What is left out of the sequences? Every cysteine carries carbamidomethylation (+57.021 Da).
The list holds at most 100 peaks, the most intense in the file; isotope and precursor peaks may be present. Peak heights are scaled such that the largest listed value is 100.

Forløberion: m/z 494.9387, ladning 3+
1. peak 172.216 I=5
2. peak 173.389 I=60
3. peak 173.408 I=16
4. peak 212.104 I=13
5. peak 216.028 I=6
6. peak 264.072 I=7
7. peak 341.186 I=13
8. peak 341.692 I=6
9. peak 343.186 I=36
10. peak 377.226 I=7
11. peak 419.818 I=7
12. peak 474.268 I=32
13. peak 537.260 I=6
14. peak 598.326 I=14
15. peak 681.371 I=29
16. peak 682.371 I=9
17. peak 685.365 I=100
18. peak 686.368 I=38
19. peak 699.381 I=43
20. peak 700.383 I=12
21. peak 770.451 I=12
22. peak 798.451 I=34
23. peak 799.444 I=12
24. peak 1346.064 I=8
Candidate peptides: {"RAVAAQ[+0.9840]TVPNPTTR": 0.85}
Chemical formula: C62H107N21O21
Calculated mass: 1481.7950 Da
Precursor mass error: -0.5 ppm
Share of listed intensity explained: 70%
Cleavages seen: 3 of 13
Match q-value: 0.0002
From protein: alpha-amylase (FEAC_27480, A0A0D8FQG2)
Matched peaks: [(685.365, "y6+"), (699.381, "b7+"), (686.368, "y6+ isotope"), (343.186, "y6++"), (798.451, "b8+"), (474.268, "y4+"), (681.371, "b7-H2O+"), (212.104, "int. PN"), (341.186, "b7-H2O++"), (770.451, "a8+"), (700.383, "b7+ isotope"), (682.371, "b7-H2O+ isotope")]

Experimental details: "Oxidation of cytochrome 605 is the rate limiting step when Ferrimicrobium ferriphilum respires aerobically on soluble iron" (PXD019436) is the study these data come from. Species: Ferrimicrobium acidiphilum DSM 19497. Conditions of this sample: run type: fraction series; strain: DSM 19497; material: cells; fraction: basic reverse phase fraction 05. Peptides were generated by digestion with trypsin. Recorded with HCD fragmentation (instrument: Orbitrap Fusion).